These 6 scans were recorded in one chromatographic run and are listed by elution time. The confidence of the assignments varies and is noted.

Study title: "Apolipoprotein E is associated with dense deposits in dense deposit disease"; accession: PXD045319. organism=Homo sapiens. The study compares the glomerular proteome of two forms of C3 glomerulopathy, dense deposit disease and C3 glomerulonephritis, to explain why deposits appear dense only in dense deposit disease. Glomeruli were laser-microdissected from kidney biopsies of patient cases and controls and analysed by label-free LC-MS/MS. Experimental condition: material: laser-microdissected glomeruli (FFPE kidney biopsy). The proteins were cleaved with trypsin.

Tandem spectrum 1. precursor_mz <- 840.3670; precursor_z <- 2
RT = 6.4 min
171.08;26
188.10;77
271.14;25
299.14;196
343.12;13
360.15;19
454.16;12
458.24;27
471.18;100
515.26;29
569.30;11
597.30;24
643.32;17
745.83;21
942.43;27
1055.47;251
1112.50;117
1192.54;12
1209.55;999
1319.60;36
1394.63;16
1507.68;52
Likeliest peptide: GDP[Oxidation]GQPGP[Oxidation]P[Oxidation]GEQGP[Oxidation]P[Oxidation]GR
Estimated confidence: 75%
Peak identities:
m/z 458.24: y4
m/z 515.26: y5
m/z 643.32: y6
m/z 942.43: y9
m/z 1055.47: y10
m/z 1112.50: y11
m/z 1209.55: y12
m/z 1394.63: y14
m/z 1507.68: y15
m/z 343.12: b4
m/z 471.18: b5
m/z 1319.60: y13-H2O
m/z 745.83: y15-NH3++
m/z 454.16: b5-NH3
m/z 171.08: internal P[Oxidation]G
m/z 299.14: internal P[Oxidation]GQ

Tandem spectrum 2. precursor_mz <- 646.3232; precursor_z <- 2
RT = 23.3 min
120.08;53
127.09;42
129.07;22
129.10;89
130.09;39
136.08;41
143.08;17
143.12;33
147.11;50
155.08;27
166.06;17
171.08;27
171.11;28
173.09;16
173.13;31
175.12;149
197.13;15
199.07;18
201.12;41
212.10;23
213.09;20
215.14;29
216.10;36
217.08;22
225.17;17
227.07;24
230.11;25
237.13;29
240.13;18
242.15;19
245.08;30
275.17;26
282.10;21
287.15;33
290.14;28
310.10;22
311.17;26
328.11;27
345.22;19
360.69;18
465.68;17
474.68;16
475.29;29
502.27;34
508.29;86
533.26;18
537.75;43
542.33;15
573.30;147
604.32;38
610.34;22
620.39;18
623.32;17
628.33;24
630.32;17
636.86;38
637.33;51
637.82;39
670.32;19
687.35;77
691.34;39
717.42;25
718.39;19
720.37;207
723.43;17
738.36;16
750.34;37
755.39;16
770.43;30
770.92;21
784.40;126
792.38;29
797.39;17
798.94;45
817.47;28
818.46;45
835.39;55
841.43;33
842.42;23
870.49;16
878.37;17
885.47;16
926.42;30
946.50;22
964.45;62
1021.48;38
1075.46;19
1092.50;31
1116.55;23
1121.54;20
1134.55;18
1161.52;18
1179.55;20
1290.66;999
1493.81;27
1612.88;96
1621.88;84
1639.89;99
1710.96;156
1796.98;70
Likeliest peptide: EDTQTLQ[Deamidated]SLQK
Estimated confidence: 90%
Peak identities:
m/z 147.11: y1
m/z 275.17: y2
m/z 475.29: y4
m/z 604.32: y5
m/z 717.42: y6
m/z 818.46: y7
m/z 245.08: b2
m/z 129.10: y1-H2O
m/z 130.09: y1-NH3
m/z 227.07: b2-H2O
m/z 328.11: b3-H2O
m/z 217.08: a2
m/z 637.33: precursor-H2O++

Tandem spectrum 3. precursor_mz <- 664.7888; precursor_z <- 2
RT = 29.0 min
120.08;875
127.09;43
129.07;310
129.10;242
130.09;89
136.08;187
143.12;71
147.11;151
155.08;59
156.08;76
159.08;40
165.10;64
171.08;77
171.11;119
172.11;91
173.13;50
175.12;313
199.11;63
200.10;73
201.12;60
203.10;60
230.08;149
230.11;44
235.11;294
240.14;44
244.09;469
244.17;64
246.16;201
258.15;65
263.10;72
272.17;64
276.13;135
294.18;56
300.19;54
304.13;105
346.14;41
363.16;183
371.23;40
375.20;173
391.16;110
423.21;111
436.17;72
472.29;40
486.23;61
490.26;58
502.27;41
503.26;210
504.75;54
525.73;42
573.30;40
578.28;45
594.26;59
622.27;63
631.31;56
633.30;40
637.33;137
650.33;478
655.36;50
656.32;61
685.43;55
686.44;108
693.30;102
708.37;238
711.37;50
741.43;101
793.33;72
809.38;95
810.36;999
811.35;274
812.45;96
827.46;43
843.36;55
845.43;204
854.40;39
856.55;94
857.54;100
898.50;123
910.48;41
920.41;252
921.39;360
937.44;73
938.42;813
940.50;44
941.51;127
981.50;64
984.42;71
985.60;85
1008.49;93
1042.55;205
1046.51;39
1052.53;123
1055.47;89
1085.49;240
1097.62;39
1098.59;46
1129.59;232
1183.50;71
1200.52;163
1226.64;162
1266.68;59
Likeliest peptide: GADFQC[Carbamidomethyl]FQQ[Deamidated]AR
Estimated confidence: 98%
Peak identities:
m/z 175.12: y1
m/z 246.16: y2
m/z 375.20: y3
m/z 503.26: y4
m/z 650.33: y5
m/z 810.36: y6
m/z 938.42: y7
m/z 1085.49: y8
m/z 1200.52: y9
m/z 129.07: b2
m/z 244.09: b3
m/z 391.16: b4
m/z 486.23: y4-NH3
m/z 633.30: y5-NH3
m/z 793.33: y6-NH3
m/z 921.39: y7-NH3
m/z 363.16: a4
m/z 235.11: internal DF-CO
m/z 263.10: internal DF
m/z 276.13: internal FQ
m/z 120.08: immonium F

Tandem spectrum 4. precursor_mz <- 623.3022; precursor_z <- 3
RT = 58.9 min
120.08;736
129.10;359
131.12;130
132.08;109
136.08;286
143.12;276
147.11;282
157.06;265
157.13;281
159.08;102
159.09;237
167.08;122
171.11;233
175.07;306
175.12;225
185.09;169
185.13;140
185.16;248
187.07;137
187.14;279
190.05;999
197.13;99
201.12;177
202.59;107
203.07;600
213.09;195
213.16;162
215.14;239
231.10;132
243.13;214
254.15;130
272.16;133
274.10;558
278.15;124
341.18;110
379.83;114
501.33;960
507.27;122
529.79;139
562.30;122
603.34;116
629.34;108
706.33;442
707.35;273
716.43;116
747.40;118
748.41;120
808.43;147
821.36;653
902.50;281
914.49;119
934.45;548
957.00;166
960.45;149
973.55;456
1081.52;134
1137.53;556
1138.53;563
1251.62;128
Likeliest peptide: SDALETLGFLN[Deamidated]HYQMK
Estimated confidence: 98%
Peak identities:
m/z 147.11: y1
m/z 278.15: y2
m/z 706.33: y5
m/z 821.36: y6
m/z 1081.52: y8
m/z 1138.53: y9
m/z 1251.62: y10
m/z 203.07: b2
m/z 274.10: b3
m/z 934.45: b9
m/z 129.10: y1-H2O
m/z 175.07: a2
m/z 254.15: internal TLG-H2O
m/z 272.16: internal TLG
m/z 120.08: immonium F
m/z 136.08: immonium Y

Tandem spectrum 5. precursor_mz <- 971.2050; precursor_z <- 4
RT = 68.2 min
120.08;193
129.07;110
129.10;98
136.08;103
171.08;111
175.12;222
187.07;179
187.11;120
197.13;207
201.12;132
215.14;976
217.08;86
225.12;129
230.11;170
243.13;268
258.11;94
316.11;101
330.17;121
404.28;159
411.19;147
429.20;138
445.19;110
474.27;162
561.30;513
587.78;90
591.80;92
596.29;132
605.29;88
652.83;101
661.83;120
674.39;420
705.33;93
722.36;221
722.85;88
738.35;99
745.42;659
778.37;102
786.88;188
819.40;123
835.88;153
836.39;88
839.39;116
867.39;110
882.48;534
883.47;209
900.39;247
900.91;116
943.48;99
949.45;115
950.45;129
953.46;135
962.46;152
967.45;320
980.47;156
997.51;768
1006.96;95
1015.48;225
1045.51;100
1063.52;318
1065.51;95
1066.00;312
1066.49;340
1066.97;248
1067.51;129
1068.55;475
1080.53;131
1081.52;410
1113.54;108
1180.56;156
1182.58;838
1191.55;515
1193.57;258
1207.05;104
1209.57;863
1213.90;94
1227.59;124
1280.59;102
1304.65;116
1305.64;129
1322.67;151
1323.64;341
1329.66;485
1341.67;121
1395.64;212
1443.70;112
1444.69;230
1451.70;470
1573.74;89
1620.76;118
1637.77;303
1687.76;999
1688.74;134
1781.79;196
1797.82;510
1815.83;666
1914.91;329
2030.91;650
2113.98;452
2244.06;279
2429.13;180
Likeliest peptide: EIGEATEHLTQLEADLTDVQDENFNAN[Deamidated]HALSGLER with an M+1 precursor
Estimated confidence: 35%
Not ruled out: EIGEATEHLTQLEADLTDVQ[Deamidated]DENFNAN[Deamidated]HALSGLER - 15%; EIGEATEHLTQLEADLTDVQDEN[Deamidated]FNAN[Deamidated]HALSGLER - 5%
Peak identities under the best match:
m/z 175.12: y1
m/z 474.27: y4
m/z 561.30: y5
m/z 674.39: y6
m/z 745.42: y7
m/z 882.48: y8
m/z 997.51: y9
m/z 1068.55: y10
m/z 1182.58: y11
m/z 591.80: y11++
m/z 1329.66: y12
m/z 1443.70: y13
m/z 722.36: y13++
m/z 786.88: y14++
m/z 1687.76: y15
m/z 1815.83: y16
m/z 1914.91: y17
m/z 1015.48: y18++
m/z 1066.00: y19++
m/z 2244.06: y20
m/z 243.13: b2
m/z 429.20: b4
m/z 867.39: b8
m/z 980.47: b9
m/z 1081.52: b10
m/z 1209.57: b11
m/z 605.29: b11++
m/z 1322.67: b12
m/z 661.83: b12++
m/z 1451.70: b13
m/z 1637.77: b15
m/z 819.40: b15++
m/z 778.37: y14-NH3++
m/z 835.88: y15-NH3++
m/z 1797.82: y16-H2O
m/z 949.45: y17-NH3++
m/z 1006.96: y18-NH3++
m/z 2113.98: y19-NH3
m/z 1113.54: y20-H2O++
m/z 1207.05: y22-NH3++
m/z 225.12: b2-H2O
m/z 411.19: b4-H2O
m/z 962.46: b9-H2O
m/z 1063.52: b10-H2O
m/z 1191.55: b11-H2O
m/z 596.29: b11-H2O++
m/z 1304.65: b12-H2O
m/z 1305.64: b12-NH3
m/z 652.83: b12-H2O++
m/z 1620.76: b15-NH3
m/z 215.14: a2
m/z 839.39: a8
m/z 187.07: internal GE
m/z 201.12: internal LS
m/z 217.08: internal TD
m/z 230.11: internal TQ
m/z 258.11: internal GEA
m/z 316.11: internal EAD
m/z 330.17: internal DLT
m/z 445.19: internal DLTD
m/z 120.08: immonium F

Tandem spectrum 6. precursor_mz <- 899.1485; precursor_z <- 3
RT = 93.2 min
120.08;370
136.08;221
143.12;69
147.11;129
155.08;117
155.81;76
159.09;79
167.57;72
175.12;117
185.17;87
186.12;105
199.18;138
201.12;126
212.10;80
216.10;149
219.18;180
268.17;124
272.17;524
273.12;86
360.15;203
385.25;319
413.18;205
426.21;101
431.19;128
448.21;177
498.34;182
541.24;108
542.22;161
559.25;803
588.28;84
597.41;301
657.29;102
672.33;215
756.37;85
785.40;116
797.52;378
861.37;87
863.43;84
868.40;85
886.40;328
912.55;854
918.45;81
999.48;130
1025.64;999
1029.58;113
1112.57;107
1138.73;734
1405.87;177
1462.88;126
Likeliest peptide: [Carbamidomethyl]-TGGSAQPETPYSGPGLLIDSLVLLPR
Estimated confidence: 70%
Peak identities:
m/z 175.12: y1
m/z 272.17: y2
m/z 385.25: y3
m/z 498.34: y4
m/z 597.41: y5
m/z 797.52: y7
m/z 912.55: y8
m/z 1025.64: y9
m/z 1138.73: y10
m/z 1405.87: y13
m/z 1462.88: y14
m/z 216.10: b2
m/z 273.12: b3
m/z 360.15: b4
m/z 431.19: b5
m/z 559.25: b6
m/z 886.40: b9
m/z 413.18: b5-H2O
m/z 541.24: b6-H2O
m/z 542.22: b6-NH3
m/z 155.08: internal GP
m/z 201.12: internal SL
m/z 212.10: internal GPG
m/z 268.17: internal PGL
m/z 136.08: immonium Y